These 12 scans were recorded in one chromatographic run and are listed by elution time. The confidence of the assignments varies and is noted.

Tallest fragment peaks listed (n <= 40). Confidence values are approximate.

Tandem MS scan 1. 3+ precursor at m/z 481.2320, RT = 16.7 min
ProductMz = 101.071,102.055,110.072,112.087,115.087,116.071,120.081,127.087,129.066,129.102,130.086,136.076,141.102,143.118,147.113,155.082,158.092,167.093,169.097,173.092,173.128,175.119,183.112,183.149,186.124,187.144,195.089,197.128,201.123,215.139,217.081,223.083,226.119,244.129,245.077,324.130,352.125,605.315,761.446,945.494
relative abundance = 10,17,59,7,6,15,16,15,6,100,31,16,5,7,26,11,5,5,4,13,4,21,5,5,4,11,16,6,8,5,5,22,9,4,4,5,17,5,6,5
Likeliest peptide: [Formyl]-GHEEIDKDETLK (speculative); else GHEEIDK[Formyl]DETLK (speculative)
Localization is not certain.
Precursor neutral mass: 1440.674 Da
Identified fragments for the first candidate:
147.11: y1
605.32: y5
223.08: b2
352.13: b3
129.10: y1-H2O
130.09: y1-NH3
195.09: a2
324.13: a3
102.06: imm. E
110.07: imm. H

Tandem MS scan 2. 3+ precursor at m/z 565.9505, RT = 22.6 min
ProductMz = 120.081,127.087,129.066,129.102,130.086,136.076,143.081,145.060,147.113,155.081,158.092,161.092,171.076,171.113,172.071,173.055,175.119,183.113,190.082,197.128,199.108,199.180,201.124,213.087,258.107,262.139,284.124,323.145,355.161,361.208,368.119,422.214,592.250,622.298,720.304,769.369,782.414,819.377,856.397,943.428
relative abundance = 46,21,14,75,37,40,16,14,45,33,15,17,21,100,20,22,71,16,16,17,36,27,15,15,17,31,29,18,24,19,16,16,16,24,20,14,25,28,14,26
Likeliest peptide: PTPGEAM[Oxidation]TIGQHVVDK (fair); else PTP[Oxidation]GEAMTIGQHVVDK (speculative)
Localization is not certain.
Precursor neutral mass: 1694.830 Da
Identified fragments for the first candidate:
147.11: y1
262.14: y2
361.21: y3
782.41: y7
199.11: b2
129.10: y1-H2O
130.09: y1-NH3
171.11: a2
258.11: internal GEA
284.12: internal PGE
323.15: internal GQH
355.16: internal PGEA
422.21: internal GQHV

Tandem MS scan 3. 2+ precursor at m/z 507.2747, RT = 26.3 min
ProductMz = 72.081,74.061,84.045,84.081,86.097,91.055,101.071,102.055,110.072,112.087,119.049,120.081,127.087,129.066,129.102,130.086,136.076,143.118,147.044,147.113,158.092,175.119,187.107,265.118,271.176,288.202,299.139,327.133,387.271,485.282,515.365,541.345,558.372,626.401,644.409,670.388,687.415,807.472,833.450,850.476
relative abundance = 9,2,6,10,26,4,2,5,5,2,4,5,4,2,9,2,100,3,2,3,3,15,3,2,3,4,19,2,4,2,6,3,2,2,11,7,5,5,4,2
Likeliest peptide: YYEK[Carbamyl]VLR (good)
Mods: carbamylation on K4; Intensity explained: 72%; Precursor neutral mass: 1012.535 Da
Identified fragments:
175.12: y1
288.20: y2
387.27: y3
558.37: y4
687.42: y5
850.48: y6
327.13: b2
158.09: y1-NH3
271.18: y2-NH3
541.35: y4-NH3
670.39: y5-NH3
833.45: y6-NH3
299.14: a2
72.08: imm. V
84.05: imm. E-H2O
86.10: imm. L/I
102.06: imm. E
112.09: imm. R-NH3
136.08: imm. Y

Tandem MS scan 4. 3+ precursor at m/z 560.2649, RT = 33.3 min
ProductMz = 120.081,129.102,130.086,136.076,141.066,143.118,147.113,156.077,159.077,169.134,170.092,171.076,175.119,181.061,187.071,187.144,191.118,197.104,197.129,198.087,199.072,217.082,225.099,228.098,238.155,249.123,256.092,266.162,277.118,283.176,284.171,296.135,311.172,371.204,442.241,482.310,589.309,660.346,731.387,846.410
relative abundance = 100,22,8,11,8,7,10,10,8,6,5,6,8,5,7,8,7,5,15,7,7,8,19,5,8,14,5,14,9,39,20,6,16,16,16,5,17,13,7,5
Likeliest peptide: N[Ammonia-loss]TIFESGTDAAFASHK (speculative)
Precursor neutral mass: 1677.773 Da
Identified fragments:
147.11: y1
284.17: y2
371.20: y3
442.24: y4
589.31: y5
660.35: y6
731.39: y7
846.41: y8
199.07: b2
129.10: y1-H2O
130.09: y1-NH3
266.16: y2-H2O
181.06: b2-H2O
171.08: a2
141.07: internal GT-H2O
159.08: internal GT
187.07: internal DA
197.10: internal SH-CO
217.08: internal ES
225.10: internal SH
249.12: internal FE-CO
277.12: internal FE
296.14: internal ASH
120.08: imm. F

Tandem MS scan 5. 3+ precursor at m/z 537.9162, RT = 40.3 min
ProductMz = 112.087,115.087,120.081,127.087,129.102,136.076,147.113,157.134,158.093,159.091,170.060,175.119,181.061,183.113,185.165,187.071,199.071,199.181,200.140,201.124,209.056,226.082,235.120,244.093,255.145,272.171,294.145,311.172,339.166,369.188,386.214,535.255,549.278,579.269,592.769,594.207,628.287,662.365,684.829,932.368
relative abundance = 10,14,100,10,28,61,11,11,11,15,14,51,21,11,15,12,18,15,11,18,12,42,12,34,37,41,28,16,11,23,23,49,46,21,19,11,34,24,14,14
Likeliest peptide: ENIADAAGADLYNPR + a sodium ion in place of a proton (+21.982 Da) (site open) (good)
Precursor neutral mass: 1610.727 Da
Identified fragments:
175.12: y1
272.17: y2
386.21: y3
549.28: y4
662.37: y5
535.26: y10^2+
592.77: y11^2+
628.29: y12^2+
684.83: y13^2+
244.09: b2
158.09: y1-NH3
255.15: y2-NH3
369.19: y3-NH3
226.08: b2-H2O
339.17: b3-H2O
932.37: b10-H2O
187.07: internal AD
112.09: imm. R-NH3
136.08: imm. Y

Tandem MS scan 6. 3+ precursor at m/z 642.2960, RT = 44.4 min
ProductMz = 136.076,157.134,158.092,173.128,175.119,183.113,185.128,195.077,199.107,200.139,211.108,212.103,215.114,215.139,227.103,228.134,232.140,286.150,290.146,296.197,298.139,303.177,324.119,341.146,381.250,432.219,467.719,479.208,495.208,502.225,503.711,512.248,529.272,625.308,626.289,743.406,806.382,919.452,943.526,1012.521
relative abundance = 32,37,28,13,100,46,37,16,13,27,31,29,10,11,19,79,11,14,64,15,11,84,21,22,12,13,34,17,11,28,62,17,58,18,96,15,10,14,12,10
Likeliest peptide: LNIGPSSSPDIYNPEAGR with a calcium ion in place of two protons (+37.947 Da) (unlocalised) (tentative)
Precursor neutral mass: 1923.866 Da
Identified fragments:
175.12: y1
232.14: y2
303.18: y3
432.22: y4
529.27: y5
806.38: y7
228.13: b2
158.09: y1-NH3
215.11: y2-NH3
286.15: y3-NH3
512.25: y5-NH3
625.31: y6-H2O
626.29: y6-NH3
211.11: b2-NH3
200.14: a2
199.11: internal PE-CO
212.10: internal NP
227.10: internal PE
298.14: internal PEA
341.15: internal NPE
136.08: imm. Y

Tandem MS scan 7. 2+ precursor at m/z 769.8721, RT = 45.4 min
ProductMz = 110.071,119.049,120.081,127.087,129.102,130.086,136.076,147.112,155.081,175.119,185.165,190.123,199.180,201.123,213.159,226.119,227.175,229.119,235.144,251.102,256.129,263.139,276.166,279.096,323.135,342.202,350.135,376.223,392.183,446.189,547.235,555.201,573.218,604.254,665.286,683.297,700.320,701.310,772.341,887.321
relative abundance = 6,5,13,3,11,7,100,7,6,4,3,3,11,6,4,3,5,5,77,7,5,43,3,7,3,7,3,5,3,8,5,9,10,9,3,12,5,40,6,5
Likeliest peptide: YVLLDYAPGTSN[Ammonia-loss]DK (fair)
Precursor neutral mass: 1537.730 Da
Identified fragments:
147.11: y1
446.19: y4
547.24: y5
604.25: y6
701.31: y7
772.34: y8
263.14: b2
376.22: b3
129.10: y1-H2O
130.09: y1-NH3
683.30: y7-H2O
235.14: a2
127.09: internal PG-CO
155.08: internal PG
185.17: internal VL-CO
199.18: internal LL-CO
201.12: internal LD-CO
213.16: internal VL
226.12: internal APG
227.18: internal LL
229.12: internal LD
251.10: internal DY-CO
256.13: internal PGT
279.10: internal DY
342.20: internal LLD
350.14: internal DYA
392.18: internal LDY
555.20: internal PGTSN[Ammonia-loss]D
136.08: imm. Y

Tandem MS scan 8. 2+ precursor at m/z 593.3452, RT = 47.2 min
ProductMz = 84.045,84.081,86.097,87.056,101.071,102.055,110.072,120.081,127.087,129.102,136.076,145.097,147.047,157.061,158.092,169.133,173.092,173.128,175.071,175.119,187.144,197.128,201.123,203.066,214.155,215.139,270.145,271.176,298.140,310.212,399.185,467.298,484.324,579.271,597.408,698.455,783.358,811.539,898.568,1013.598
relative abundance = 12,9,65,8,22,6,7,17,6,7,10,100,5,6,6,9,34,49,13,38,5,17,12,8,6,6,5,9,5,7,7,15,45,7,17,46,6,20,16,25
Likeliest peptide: TAN[Deamidated]SLTLPVLR (firm)
Mods: deamidation on N3; Intensity explained: 79%; Precursor neutral mass: 1184.676 Da
Identified fragments:
175.12: y1
484.32: y4
597.41: y5
698.46: y6
811.54: y7
898.57: y8
1013.60: y9
173.09: b2
158.09: y1-NH3
271.18: y2-NH3
467.30: y4-NH3
145.10: a2
169.13: internal PV-CO
173.13: internal SL-CO
175.07: internal N[Deamidated]S-CO
187.14: internal LT-CO
197.13: internal PV
201.12: internal SL
203.07: internal N[Deamidated]S
215.14: internal LT
310.21: internal LPV
86.10: imm. L/I

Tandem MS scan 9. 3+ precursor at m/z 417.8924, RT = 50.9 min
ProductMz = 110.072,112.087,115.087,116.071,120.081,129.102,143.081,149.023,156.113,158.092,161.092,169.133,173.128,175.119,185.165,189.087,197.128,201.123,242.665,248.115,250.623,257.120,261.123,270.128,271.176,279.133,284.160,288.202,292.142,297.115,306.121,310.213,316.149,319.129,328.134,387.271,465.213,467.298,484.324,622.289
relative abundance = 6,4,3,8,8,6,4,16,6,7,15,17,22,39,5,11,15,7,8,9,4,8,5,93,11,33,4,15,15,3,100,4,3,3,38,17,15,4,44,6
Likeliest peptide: TVTSLDLPVLR with a calcium ion in place of two protons (+37.947 Da) (unlocalised) (good)
Precursor neutral mass: 1250.655 Da
Identified fragments:
175.12: y1
288.20: y2
387.27: y3
484.32: y4
242.67: y4^2+
201.12: b2
158.09: y1-NH3
271.18: y2-NH3
467.30: y4-NH3
284.16: b3-H2O
173.13: a2
310.21: internal LPV
112.09: imm. R-NH3

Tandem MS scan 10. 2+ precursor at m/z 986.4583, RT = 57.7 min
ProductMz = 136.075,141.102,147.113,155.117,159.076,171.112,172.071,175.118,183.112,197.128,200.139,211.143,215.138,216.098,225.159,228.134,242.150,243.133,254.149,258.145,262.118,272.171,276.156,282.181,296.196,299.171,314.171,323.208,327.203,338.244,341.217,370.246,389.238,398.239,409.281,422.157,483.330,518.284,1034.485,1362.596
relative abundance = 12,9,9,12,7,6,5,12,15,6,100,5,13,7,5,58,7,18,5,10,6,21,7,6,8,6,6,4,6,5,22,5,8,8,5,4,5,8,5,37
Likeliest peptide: NILE[Carbamidomethyl]ASFNTDYEEIEK (speculative); else NILEASFNTDYE[Carbamidomethyl]EIEK (speculative); else NILEASFNTD[Carbamidomethyl]YEEIEK (speculative)
Localization is not certain.
Precursor neutral mass: 1970.902 Da
Identified fragments for the first candidate:
147.11: y1
276.16: y2
389.24: y3
518.28: y4
228.13: b2
341.22: b3
258.15: y2-H2O
323.21: b3-H2O
200.14: a2
159.08: internal AS
215.14: internal EI-CO
216.10: internal NT
243.13: internal EI
262.12: internal FN
422.16: internal YEE
136.08: imm. Y

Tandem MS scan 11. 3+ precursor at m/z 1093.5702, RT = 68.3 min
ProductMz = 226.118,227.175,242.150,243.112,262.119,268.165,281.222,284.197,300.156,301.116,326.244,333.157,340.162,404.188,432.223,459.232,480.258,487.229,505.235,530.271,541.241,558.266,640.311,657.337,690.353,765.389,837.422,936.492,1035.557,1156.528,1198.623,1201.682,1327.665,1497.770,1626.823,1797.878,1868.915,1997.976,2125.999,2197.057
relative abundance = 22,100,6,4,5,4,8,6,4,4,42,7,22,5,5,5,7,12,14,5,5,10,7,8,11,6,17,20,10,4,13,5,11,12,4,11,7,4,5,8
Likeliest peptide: IILGPKKIADM[Oxidation]FPFFEGTVFEN[Deamidated]GIDAAYR with an M+2 precursor (speculative); else IILGPKKIADM[Oxidation]FPFFEGTVFENGIDAAYR with an M+3 precursor (speculative)
Deamidation and a 13C precursor both add about 1 Da.
Precursor neutral mass: 3277.689 Da (M+2 peak)
Identified fragments for the first candidate:
480.26: y4
765.39: y7
505.24: y9^2+
1156.53: y10
227.18: b2
690.35: y6-H2O
268.17: internal LGP
284.20: internal ILG
300.16: internal IAD

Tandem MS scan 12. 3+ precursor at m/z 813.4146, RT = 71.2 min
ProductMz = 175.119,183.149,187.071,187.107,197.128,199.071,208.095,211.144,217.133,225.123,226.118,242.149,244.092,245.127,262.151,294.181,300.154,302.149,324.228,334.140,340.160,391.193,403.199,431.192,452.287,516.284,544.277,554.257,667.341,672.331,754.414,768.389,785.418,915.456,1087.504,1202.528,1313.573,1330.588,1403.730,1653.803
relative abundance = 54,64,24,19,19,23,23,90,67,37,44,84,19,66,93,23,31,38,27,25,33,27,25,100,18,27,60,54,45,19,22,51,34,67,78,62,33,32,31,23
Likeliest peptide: LQPFGE[Methyl]VPLIQDGDFTLYESR (tentative)
Precursor neutral mass: 2437.222 Da
Identified fragments:
175.12: y1
262.15: y2
391.19: y3
554.26: y4
667.34: y5
768.39: y6
915.46: y7
1087.50: y9
1202.53: y10
1330.59: y11
1653.80: y14
242.15: b2
785.42: b7
245.13: y2-NH3
1313.57: y11-NH3
225.12: b2-NH3
183.15: internal PL-CO
197.13: internal VP
211.14: internal PL
226.12: internal QP
244.09: internal QD
300.15: internal GE[Methyl]V
302.15: internal PFG
324.23: internal PLI
452.29: internal PLIQ
544.28: internal PFGE[Methyl]V

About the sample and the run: Protein digestion was performed with trypsin. How were the ions fragmented? By HCD.